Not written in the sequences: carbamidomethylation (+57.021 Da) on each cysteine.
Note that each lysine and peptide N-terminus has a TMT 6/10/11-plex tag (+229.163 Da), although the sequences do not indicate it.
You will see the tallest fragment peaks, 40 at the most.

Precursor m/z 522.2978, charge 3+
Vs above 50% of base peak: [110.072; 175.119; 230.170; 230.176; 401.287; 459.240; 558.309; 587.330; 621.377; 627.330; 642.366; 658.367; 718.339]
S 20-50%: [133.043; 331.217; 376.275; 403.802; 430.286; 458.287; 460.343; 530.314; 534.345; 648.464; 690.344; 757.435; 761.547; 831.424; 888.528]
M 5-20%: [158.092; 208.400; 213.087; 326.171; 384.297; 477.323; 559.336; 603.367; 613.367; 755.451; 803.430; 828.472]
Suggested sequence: DGGVCLLSGTK (prob. 0.99)
Mods: only the fixed ones; Molecular formula: C61[13C]8H119N15[15N]2O21S; Theoretical neutral mass: 1563.8696 Da; Intensity explained: 40%; Bonds covered: 8 of 10; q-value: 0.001; Taxon: Homo sapiens; Precursor neutral mass: 1563.872 Da
Peak identities: 133.043 [C(cam) immonium], 230.170 [intact tag], 376.275 [y1], 459.240 [b3], 477.323 [y2], 530.314 [a4], 534.345 [y3], 558.309 [b4], 603.367 [y4-18], 621.377 [y4], 690.344 [a5], 718.339 [b5], 803.430 [a6], 831.424 [b6]

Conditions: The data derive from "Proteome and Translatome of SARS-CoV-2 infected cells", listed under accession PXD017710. Taxonomy: Homo sapiens. Sample conditions: run type: fraction series; material: cells; fraction: 5. The proteins underwent trypsin digestion. The instrument in this experiment was Q Exactive HF; ions were fragmented by HCD.